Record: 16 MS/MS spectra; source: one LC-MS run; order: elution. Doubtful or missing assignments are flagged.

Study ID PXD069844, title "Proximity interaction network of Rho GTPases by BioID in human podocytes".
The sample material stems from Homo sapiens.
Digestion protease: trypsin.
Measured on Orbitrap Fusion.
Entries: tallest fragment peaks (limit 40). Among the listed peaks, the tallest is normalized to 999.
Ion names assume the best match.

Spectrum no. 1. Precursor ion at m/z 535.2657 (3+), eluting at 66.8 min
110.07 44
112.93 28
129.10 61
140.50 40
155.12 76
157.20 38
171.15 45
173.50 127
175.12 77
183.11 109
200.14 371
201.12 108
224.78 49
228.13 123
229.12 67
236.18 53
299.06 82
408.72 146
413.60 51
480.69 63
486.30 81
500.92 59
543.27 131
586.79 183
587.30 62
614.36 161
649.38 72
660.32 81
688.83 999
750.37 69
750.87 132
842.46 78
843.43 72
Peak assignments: 175.12 -> y1 | 200.14 -> a2 | 228.13 -> b2 | 408.72 -> y6++ | 543.27 -> y9++ | 586.79 -> y10++ | 660.32 -> y5 | 688.83 -> y12++
Possible sequences:
1) NLGFSPGDREENIR (prob. 90%)
Elemental formula: C67H106N22O24
Mass error: +0.1 ppm
Matched intensity: 54%
Backbone bonds with an ion: 6 of 13
Protein match: Bifunctional 3'-phosphoadenosine 5'-phosphosulfate synthase 2 (PAPSS2, O95340)
Protein positions: 88-101
Species: Homo sapiens
Residues whose order the peaks leave open: N1-L2, G3-F4, P6-D8, E10-I13

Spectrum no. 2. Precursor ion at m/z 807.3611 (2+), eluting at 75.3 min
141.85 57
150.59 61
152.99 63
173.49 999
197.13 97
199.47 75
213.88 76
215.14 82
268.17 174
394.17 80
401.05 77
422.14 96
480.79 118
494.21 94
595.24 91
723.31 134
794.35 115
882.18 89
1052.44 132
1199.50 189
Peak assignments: 197.13 -> b2-H2O | 215.14 -> b2 | 268.17 -> b3-H2O | 494.21 -> y4 | 723.31 -> y6 | 794.35 -> y7 | 1052.44 -> y9 | 1199.50 -> y10
Possible sequences:
1) LTAEFEEAQTSAC(cm)R (prob. 99%)
Elemental formula: C66H104N18O27S
Mass error: +2.3 ppm
Matched intensity: 35%
Backbone bonds with an ion: 6 of 13
Protein match: Ribosome-binding protein 1 (RRBP1, Q9P2E9)
Protein positions: 1311-1324
Species: Homo sapiens
Residues whose order the peaks leave open: L1-T2, A3-E4, Q9-T10, S11-R14

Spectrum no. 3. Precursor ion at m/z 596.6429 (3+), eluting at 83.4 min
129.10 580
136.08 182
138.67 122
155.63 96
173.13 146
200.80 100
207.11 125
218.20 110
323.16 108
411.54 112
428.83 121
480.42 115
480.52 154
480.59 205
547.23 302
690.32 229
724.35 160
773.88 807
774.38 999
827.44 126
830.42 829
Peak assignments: 547.23 -> y4 | 724.35 -> y11++ | 773.88 -> y12++ | 774.38 -> y12++ M+1 | 830.42 -> y13++
Possible sequences:
1) KIVLRLEC(cm)VEPNC(cm)R (prob. 90%)
Elemental formula: C75H130N22O24S2
Mass error: -0.1 ppm
Matched intensity: 54%
Backbone bonds with an ion: 4 of 13
Residues whose order the peaks leave open: L4-E10, P11-R14

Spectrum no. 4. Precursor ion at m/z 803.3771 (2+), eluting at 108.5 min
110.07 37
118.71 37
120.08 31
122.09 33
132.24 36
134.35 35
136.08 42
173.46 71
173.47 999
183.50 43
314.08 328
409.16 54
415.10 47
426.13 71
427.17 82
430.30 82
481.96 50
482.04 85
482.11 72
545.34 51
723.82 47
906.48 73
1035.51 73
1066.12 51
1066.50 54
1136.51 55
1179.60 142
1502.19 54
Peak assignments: 110.07 -> H immonium | 427.17 -> b3 | 1066.50 -> y9 | 1179.60 -> y10
Possible sequences:
1) KC(cm)HLC(cm)MESIVQAK (prob. 60%)

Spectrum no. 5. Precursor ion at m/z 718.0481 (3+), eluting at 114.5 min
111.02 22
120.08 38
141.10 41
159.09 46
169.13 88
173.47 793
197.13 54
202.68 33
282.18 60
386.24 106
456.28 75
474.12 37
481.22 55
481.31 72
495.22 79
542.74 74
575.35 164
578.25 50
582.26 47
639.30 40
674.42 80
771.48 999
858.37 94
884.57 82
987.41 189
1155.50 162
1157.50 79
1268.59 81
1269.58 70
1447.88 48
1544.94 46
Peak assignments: 120.08 -> F immonium | 169.13 -> int PV-CO | 197.13 -> int PV | 282.18 -> int PAL | 386.24 -> y7++ | 495.22 -> b4 | 542.74 -> b9++ | 575.35 -> y5 | 578.25 -> b10++ | 582.26 -> b5 | 674.42 -> y6 | 771.48 -> y7 | 858.37 -> b7 | 884.57 -> y8 | 987.41 -> b8 | 1155.50 -> b10 | 1268.59 -> b11
Possible sequences:
1) VEHESFEEPALIPVTLSVR (prob. 99%)
Elemental formula: C97H154N24O31
Mass error: +0.6 ppm
Matched intensity: 63%
Backbone bonds with an ion: 10 of 18
Protein match: Nectin-2 (NECTIN2, Q92692)
Protein positions: 240-258
Species: Homo sapiens
Residues whose order the peaks leave open: V1-E4, F6-E7, T15-R19

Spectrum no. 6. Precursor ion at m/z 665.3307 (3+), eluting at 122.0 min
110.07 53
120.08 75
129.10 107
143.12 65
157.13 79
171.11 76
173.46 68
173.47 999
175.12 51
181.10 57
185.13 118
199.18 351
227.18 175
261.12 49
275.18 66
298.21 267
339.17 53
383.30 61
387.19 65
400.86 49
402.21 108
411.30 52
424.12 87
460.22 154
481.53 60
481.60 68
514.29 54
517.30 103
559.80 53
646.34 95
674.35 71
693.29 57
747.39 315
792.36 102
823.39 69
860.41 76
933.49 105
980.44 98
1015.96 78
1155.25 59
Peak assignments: 120.08 -> F immonium | 129.10 -> y1-H2O | 143.12 -> a2 | 171.11 -> b2 | 387.19 -> y3-NH3 | 424.12 -> int C(cm)FD | 517.30 -> y4 | 646.34 -> y5 | 693.29 -> b6 | 747.39 -> y6 | 792.36 -> b7 | 933.49 -> y8
Possible sequences:
1) LGVC(cm)FDVPTASVTEIQEK (prob. 90%)
Elemental formula: C87H140N20O31S
Mass error: -0.6 ppm
Matched intensity: 26%
Backbone bonds with an ion: 7 of 17
Protein match: Nucleolar RNA helicase 2 (DDX21, Q9NR30)
Protein positions: 679-696
Species: Homo sapiens
Residues whose order the peaks leave open: L1-G2, V3-D6, P8-A10, S11-V12, I15-K18

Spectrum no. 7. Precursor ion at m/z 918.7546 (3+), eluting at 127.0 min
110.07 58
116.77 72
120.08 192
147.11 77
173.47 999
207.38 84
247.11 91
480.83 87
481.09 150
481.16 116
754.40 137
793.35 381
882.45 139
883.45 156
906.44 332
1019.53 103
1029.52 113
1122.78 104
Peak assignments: 120.08 -> F immonium | 754.40 -> b6 | 793.35 -> y7 | 882.45 -> b7 | 906.44 -> y8 | 1019.53 -> y9 | 1029.52 -> b8
Possible sequences:
1) RTTTFFQFC(cm)NADSGTLLC(cm)TDVAAR (prob. 90%)
Elemental formula: C117H180N32O41S2
Mass error: -0.2 ppm
Matched intensity: 41%
Backbone bonds with an ion: 6 of 23
Protein match: ATP-dependent RNA helicase DDX18 (DDX18, Q9NVP1)
Protein positions: 464-487
Species: Homo sapiens
Residues whose order the peaks leave open: R1-F6, C9-T15, C18-R24

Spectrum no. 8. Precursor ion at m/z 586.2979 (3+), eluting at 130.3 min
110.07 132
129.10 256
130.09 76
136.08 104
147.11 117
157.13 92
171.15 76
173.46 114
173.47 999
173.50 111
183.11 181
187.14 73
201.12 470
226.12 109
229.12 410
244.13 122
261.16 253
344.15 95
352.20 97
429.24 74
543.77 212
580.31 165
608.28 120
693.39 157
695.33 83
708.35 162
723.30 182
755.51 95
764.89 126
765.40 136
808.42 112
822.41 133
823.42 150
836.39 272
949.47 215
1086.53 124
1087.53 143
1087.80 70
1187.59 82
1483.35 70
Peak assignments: 110.07 -> H immonium | 129.10 -> y1-H2O | 130.09 -> y1-NH3 | 147.11 -> y1 | 201.12 -> a2 | 229.12 -> b2 | 244.13 -> y2-NH3 | 261.16 -> y2 | 344.15 -> int DID | 352.20 -> int LTH | 429.24 -> int LIDS | 543.77 -> y9++ | 608.28 -> y5 | 708.35 -> y12++ | 723.30 -> y6 | 764.89 -> y13++ | 765.40 -> y13++ M+1 | 808.42 -> b7 | 822.41 -> y14++ | 836.39 -> y7 | 949.47 -> y8 | 1086.53 -> y9 | 1087.53 -> y9 M+1 | 1187.59 -> y10
Possible sequences:
1) LDIDLTHLIDSC(cm)VNK (prob. 99%)
Elemental formula: C75H125N19O27S
Mass error: +0.3 ppm
Matched intensity: 61%
Backbone bonds with an ion: 11 of 14
Protein match: Protein diaphanous homolog 2 (DIAPH2, O60879)
Protein positions: 473-487
Species: Homo sapiens
Residues whose order the peaks leave open: D4-L5, S11-V13

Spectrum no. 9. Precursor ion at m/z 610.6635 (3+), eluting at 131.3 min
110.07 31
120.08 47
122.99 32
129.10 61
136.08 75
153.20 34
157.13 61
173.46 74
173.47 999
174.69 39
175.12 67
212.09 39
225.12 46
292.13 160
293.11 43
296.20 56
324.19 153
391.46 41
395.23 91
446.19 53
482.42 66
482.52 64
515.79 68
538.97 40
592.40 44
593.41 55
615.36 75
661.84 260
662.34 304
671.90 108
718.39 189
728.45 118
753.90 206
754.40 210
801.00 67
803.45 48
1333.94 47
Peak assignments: 136.08 -> Y immonium | 175.12 -> y1 | 225.12 -> b2 | 296.20 -> a3 | 324.19 -> b3 | 395.23 -> b4 | 515.79 -> y8++ | 661.84 -> y10++ | 662.34 -> y10++ M+1 | 718.39 -> y11++ | 753.90 -> y12++ | 754.40 -> y12++ M+1
Possible sequences:
1) (pyro)-QLVAIYEVLKDDERR (prob. 90%)
Elemental formula: C81H132N22O26
Mass error: +0.2 ppm
Matched intensity: 41%
Backbone bonds with an ion: 6 of 14
Protein match: DnaJ homolog subfamily C member 1 (DNAJC1, Q96KC8)
Protein positions: 108-122
Species: Homo sapiens
Residues whose order the peaks leave open: Q1-L2, Y6-E7, V8-R14

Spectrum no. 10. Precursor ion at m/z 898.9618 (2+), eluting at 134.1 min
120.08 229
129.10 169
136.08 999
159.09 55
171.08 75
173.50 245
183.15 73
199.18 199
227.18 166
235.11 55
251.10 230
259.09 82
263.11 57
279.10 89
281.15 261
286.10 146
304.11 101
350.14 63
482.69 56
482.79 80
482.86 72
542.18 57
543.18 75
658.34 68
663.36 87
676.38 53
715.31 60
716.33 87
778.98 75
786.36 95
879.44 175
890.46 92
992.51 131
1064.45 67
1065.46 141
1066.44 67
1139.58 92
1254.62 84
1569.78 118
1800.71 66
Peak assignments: 120.08 -> F immonium | 658.34 -> b6 | 663.36 -> y5 | 879.44 -> y7 | 890.46 -> parent-NH3++ | 992.51 -> y8 | 1139.58 -> y9 | 1254.62 -> y10 | 1569.78 -> y13
Possible sequences:
1) KVSVEDFLTDLNNFR (prob. 90%)
Elemental formula: C80H125N21O26
Mass error: -0.8 ppm
Matched intensity: 21%
Backbone bonds with an ion: 6 of 14
Protein match: Protein diaphanous homolog 3 (DIAPH3, Q9NSV4)
Protein positions: 991-1005
Species: Homo sapiens
Residues whose order the peaks leave open: K1-V2, S3-E5, T9-D10, L11-R15

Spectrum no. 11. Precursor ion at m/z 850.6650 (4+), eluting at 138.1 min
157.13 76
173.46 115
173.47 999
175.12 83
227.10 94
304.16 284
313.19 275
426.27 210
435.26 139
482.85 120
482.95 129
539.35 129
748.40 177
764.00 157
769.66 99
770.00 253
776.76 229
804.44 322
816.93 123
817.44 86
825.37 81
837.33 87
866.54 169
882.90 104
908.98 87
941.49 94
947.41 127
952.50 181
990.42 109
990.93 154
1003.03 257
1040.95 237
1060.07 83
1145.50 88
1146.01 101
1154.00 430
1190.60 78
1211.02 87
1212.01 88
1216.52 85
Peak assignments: 157.13 -> a2 | 175.12 -> y1 | 304.16 -> y2 | 313.19 -> b3 | 426.27 -> b4 | 539.35 -> b5 | 769.66 -> y20+++ | 770.00 -> y20+++ M+1 | 837.33 -> y7 | 866.54 -> b8 | 990.42 -> y17++ | 1040.95 -> y18++ | 1145.50 -> y20-NH3++ | 1154.00 -> y20++ | 1211.02 -> y21++
Possible sequences:
1) ALQLILDVLNPETSEDENDRVVVTDDSDER (prob. 90%)
Elemental formula: C141H231N39O58
Mass error: -0.5 ppm
Matched intensity: 38%
Backbone bonds with an ion: 11 of 29
Protein match: Myb-binding protein 1A (MYBBP1A, Q9BQG0)
Protein positions: 685-714
Species: Homo sapiens
Residues whose order the peaks leave open: A1-Q3, L6-V8, P11-E12, S14-V23, T24-D28

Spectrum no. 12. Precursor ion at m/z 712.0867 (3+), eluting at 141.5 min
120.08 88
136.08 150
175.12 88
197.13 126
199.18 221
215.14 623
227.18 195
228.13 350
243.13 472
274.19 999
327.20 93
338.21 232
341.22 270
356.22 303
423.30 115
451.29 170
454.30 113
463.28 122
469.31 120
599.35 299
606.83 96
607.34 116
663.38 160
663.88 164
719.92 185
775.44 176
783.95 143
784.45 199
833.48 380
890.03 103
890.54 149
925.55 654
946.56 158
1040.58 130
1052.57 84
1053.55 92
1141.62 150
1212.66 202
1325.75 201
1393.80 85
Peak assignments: 175.12 -> y1 | 199.18 -> int IL-CO | 215.14 -> a2 | 227.18 -> int IL | 228.13 -> int VQ | 243.13 -> b2 | 274.19 -> y2 | 327.20 -> int PTK | 338.21 -> b3-H2O | 341.22 -> int IVQ | 356.22 -> b3 | 451.29 -> b4-H2O | 454.30 -> int LIVQ | 463.28 -> y8++ | 469.31 -> b4 | 599.35 -> y5 | 606.83 -> y11++ | 663.38 -> y12++ | 663.88 -> y12++ M+1 | 719.92 -> y13++ | 775.44 -> y14-NH3++ | 783.95 -> y14++ | 784.45 -> y14++ M+1 | 833.48 -> y15++ | 890.03 -> y16++ | 890.54 -> y16++ M+1 | 925.55 -> y8 | 946.56 -> y17++ | 1040.58 -> y9 | 1141.62 -> y10 | 1212.66 -> y11 | 1325.75 -> y12
Possible sequences:
1) EILIVQILATDPTKPLDVR (prob. 99%)
Elemental formula: C97H168N24O29
Mass error: -1.2 ppm
Matched intensity: 90%
Backbone bonds with an ion: 13 of 18
Protein match: A disintegrin and metalloproteinase with thrombospondin motifs 5 (ADAMTS5, Q9UNA0)
Protein positions: 828-846
Species: Homo sapiens
Residues whose order the peaks leave open: E1-I2, P12-K14, P15-D17

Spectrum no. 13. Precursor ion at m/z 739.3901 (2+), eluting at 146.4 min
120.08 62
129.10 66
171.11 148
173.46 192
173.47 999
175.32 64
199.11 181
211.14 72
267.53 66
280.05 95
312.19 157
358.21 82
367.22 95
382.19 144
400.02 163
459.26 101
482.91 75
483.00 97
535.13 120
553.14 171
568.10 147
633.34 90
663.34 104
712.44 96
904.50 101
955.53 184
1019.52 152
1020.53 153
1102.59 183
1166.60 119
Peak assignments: 120.08 -> F immonium | 171.11 -> a2 | 199.11 -> b2 | 312.19 -> b3 | 459.26 -> b4 | 663.34 -> y5 | 712.44 -> y6-CH4SO | 904.50 -> y7 | 955.53 -> y8-CH4SO | 1019.52 -> y8 | 1020.53 -> y8 M+1 | 1102.59 -> y9-CH4SO | 1166.60 -> y9
Possible sequences:
1) TPLFDQIIDM(ox)LR (prob. 90%)
Elemental formula: C66H108N16O20S
Mass error: +0.7 ppm
Matched intensity: 39%
Backbone bonds with an ion: 5 of 11
Protein match: Delta-1-pyrroline-5-carboxylate synthase (ALDH18A1, P54886)
Protein positions: 627-638
Species: Homo sapiens
Residues whose order the peaks leave open: T1-P2, Q6-I7, I8-R12

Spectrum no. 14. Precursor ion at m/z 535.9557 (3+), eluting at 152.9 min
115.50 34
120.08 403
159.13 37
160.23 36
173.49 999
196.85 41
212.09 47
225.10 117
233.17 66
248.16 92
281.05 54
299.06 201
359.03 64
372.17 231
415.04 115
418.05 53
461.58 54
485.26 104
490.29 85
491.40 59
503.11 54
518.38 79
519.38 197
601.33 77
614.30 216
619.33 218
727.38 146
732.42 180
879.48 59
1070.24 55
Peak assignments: 120.08 -> F immonium | 225.10 -> b2 | 248.16 -> y2 | 372.17 -> b3 | 485.26 -> b4 | 490.29 -> y4 | 601.33 -> y5-H2O | 614.30 -> b5 | 619.33 -> y5 | 727.38 -> b6 | 732.42 -> y6 | 879.48 -> y7
Possible sequences:
1) SHFIEIFLEELTK (prob. 99%)
Elemental formula: C76H116N16O22
Mass error: +0.2 ppm
Matched intensity: 46%
Backbone bonds with an ion: 9 of 12
Protein match: Ribosomal RNA processing protein 1 homolog A (RRP1, P56182)
Protein positions: 167-179
Species: Homo sapiens
Residues whose order the peaks leave open: S1-H2, E10-L11, T12-K13

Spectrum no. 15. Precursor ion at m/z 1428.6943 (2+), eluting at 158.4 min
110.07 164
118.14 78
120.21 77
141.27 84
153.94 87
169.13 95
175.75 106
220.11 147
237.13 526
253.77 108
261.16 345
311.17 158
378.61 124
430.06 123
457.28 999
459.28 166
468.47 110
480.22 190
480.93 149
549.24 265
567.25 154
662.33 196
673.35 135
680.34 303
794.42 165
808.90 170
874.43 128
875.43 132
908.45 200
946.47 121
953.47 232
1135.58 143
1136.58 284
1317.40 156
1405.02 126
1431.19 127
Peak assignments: 110.07 -> H immonium | 237.13 -> b2 | 261.16 -> y2 | 311.17 -> int PVN | 457.28 -> y4 | 480.22 -> b4 | 549.24 -> b5-H2O | 567.25 -> b5 | 662.33 -> b6-H2O | 673.35 -> y6 | 680.34 -> b6 | 874.43 -> y8 | 875.43 -> y8 M+1 | 908.45 -> b8 | 1135.58 -> b10 | 1136.58 -> y20-H2O++
Possible sequences:
1) VHNESILDQVWNIFSEASNSEPVNK (prob. 90%)
Elemental formula: C125H190N34O43
Mass error: +0.5 ppm
Matched intensity: 63%
Backbone bonds with an ion: 10 of 24
Protein match: Cell growth-regulating nucleolar protein (LYAR, Q9NX58)
Protein positions: 124-148
Species: Homo sapiens
Residues whose order the peaks leave open: V1-H2, N3-E4, L7-D8, Q9-V10, W11-A17, S18-N19, S20-E21, P22-V23, N24-K25

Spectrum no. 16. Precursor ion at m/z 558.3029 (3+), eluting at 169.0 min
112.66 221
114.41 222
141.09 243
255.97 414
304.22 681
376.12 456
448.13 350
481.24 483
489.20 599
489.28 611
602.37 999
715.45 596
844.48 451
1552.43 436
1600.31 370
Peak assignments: 376.12 -> b3 | 489.20 -> b4 | 489.28 -> y4 | 602.37 -> y5 | 715.45 -> y6
Possible sequences:
1) C(cm)VDLVIQELINTVR (prob. 90%)
Elemental formula: C72H125N19O24S
Mass error: +0.2 ppm
Matched intensity: 46%
Backbone bonds with an ion: 5 of 13
Protein match: Dynamin-2 (DNM2, P50570)
Protein positions: 427-440
Species: Homo sapiens
Residues whose order the peaks leave open: C1-D3, V5-E8, N11-R14